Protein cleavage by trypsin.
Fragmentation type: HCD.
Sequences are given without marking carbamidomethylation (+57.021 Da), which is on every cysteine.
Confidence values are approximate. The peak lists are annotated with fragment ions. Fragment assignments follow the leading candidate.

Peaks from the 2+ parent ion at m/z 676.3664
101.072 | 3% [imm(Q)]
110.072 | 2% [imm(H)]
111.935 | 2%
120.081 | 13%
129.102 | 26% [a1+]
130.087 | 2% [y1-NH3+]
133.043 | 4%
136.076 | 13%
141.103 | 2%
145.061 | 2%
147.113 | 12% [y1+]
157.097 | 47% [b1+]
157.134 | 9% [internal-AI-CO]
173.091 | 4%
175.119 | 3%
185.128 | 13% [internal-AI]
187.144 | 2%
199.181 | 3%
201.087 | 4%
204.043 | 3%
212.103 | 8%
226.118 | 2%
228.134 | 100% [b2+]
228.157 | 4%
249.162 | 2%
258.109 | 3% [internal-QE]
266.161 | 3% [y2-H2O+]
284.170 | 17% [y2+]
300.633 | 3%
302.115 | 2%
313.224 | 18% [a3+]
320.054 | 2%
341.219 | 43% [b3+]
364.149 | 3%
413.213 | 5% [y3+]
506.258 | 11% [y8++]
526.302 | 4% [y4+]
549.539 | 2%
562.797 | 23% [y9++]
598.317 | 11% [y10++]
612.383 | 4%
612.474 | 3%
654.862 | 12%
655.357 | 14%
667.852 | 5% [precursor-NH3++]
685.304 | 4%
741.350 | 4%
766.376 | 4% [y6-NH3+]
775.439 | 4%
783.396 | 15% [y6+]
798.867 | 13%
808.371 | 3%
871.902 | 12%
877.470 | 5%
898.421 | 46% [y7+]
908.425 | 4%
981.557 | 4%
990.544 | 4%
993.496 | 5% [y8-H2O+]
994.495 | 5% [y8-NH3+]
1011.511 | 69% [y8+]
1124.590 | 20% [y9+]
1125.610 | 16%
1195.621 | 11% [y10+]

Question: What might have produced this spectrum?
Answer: [Carbamyl]-LAILDQELEHK 99%